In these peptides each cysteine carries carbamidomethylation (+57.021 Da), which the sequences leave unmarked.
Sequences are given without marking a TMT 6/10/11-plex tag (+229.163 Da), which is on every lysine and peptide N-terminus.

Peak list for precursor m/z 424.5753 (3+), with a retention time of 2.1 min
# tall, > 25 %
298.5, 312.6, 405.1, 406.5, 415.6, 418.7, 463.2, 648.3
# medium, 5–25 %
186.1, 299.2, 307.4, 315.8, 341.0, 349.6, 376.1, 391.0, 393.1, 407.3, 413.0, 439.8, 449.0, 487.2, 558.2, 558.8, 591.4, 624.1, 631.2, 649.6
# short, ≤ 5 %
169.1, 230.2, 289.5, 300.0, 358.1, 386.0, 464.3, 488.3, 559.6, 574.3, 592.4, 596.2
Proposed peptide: QEHGQSK
Confidence: confident, 98%
Modified residues: only the fixed ones | Molecular formula: C48[13C]8H92N14[15N]2O17 | Calculated mass: 1270.7035 Da | Intensity explained: 65% | Bonds covered: 6 of 6 | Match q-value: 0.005 | Measured neutral mass: 1270.704 Da | Residues the ladder does not order: none
Ions assigned:
* 418.7 = precursor-H2O+++
* 405.1 = b5++
* 463.2 = y2
* 312.6 = b3++
* 648.3 = y4
* 624.1 = b3
* 341.0 = b4++
* 487.2 = b2
* 376.1 = y1
* 393.1 = y5++
* 315.8 = y4-H2O++
* 439.8 = b6-H2O++
* 591.4 = y3
* 464.3 = y2 isotope
* 488.3 = b2 isotope
* 358.1 = b1
* 596.2 = a3

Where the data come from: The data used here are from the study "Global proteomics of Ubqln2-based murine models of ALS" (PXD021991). Organisms in this study: Homo sapiens and Mus musculus. Conditions of this sample: material: hippocampus; tmt channels: Ubqln2 knockout and wild type littermates mixed; method: TMT10-plex SPS-MS3, Orbitrap Fusion; fraction: 8. The peptides come from proteins digested with trypsin. Note that fragmentation was by CID. MS2 resolution: low (0.5 m/z tolerance).